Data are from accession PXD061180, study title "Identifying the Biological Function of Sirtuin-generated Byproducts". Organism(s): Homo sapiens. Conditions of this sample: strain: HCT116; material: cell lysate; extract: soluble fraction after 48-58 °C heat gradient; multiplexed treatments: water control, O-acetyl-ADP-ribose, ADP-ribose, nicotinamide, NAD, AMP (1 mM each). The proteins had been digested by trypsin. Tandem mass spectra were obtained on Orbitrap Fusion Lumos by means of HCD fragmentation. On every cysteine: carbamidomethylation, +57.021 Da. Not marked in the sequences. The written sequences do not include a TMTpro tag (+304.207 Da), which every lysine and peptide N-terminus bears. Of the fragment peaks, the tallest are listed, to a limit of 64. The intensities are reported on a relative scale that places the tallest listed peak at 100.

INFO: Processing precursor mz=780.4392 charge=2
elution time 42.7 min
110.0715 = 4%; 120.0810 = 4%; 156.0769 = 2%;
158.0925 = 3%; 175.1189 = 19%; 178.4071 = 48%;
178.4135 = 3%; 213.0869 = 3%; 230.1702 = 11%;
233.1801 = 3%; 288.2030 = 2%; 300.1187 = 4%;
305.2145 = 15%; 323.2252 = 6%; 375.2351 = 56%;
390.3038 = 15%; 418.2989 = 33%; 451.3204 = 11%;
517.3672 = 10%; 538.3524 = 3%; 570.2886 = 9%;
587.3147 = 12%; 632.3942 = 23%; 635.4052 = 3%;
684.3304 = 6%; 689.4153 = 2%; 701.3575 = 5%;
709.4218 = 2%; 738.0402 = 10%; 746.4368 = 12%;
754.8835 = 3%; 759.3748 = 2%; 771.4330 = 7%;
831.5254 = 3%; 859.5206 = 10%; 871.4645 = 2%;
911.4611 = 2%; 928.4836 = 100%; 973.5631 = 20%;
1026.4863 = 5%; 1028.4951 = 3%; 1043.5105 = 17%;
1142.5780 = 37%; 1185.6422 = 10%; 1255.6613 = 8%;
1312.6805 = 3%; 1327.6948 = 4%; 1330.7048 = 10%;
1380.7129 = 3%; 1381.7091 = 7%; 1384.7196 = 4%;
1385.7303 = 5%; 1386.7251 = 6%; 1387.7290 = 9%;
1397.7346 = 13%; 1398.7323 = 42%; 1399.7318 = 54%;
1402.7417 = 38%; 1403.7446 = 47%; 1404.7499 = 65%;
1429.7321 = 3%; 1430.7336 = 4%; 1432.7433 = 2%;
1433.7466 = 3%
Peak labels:
175.1189,y1
288.2030,y2
375.2351,y3
587.3147,y5
701.3575,y6
871.4645,y8
928.4836,y9
1043.5105,y10
1142.5780,y11
418.2989,b1
517.3672,b2
632.3942,b3
689.4153,b4
746.4368,b5
859.5206,b6
973.5631,b7
1185.6422,b9
158.0925,y1-NH3
570.2886,y5-NH3
684.3304,y6-NH3
911.4611,y9-NH3
1026.4863,y10-NH3
390.3038,a1
831.5254,a6
771.4330,parent-H2O++
213.0869,PD internal
300.1187,PDS internal
305.2145,cleaved tag
Peptide: IVDGGINPDSLR
P(correct): 99%
PTMs: only the fixed ones | Precursor mass error: -0.1 ppm | Bonds covered: 10 of 11 | Source protein: Fatty acid synthase (FASN, P49327) | Specificity: one end was not made by the enzyme | Order not shown by the fragments: P8-D9